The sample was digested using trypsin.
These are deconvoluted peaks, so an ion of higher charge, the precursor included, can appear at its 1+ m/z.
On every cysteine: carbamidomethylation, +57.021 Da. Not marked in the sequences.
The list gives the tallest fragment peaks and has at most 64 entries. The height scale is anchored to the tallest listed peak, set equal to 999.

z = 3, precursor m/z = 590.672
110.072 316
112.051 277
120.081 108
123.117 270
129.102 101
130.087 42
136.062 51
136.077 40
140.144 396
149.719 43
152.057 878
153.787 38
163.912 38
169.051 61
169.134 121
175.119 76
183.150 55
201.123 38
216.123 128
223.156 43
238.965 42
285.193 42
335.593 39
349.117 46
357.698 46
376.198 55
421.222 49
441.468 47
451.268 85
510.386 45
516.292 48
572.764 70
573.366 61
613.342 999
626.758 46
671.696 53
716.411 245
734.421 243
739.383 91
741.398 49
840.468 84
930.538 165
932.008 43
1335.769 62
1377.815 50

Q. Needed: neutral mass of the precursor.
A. Multiplying (m/z − 1.00728) by 3 gives a neutral mass of 1768.994 Da.

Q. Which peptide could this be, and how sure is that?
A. SILHPSVPVVQPNNIR (confidence 99%)

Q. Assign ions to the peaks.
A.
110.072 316 H immonium
112.051 277 ?
120.081 108 ?
123.117 270 ?
129.102 101 ?
130.087 42 ?
136.062 51 ?
136.077 40 ?
140.144 396 ?
149.719 43 ?
152.057 878 ?
153.787 38 ?
163.912 38 ?
169.051 61 ?
169.134 121 ?
175.119 76 y1
183.150 55 ?
201.123 38 b2
216.123 128 ?
223.156 43 ?
238.965 42 ?
285.193 42 ?
335.593 39 ?
349.117 46 ?
357.698 46 ?
376.198 55 ?
421.222 49 int. HPSV
441.468 47 ?
451.268 85 b4
510.386 45 ?
516.292 48 y4
572.764 70 ?
573.366 61 ?
613.342 999 y5
626.758 46 ?
671.696 53 ?
716.411 245 b7-H2O
734.421 243 b7
739.383 91 ?
741.398 49 y6
840.468 84 y7
930.538 165 b9
932.008 43 ?
1335.769 62 ?
1377.815 50 ?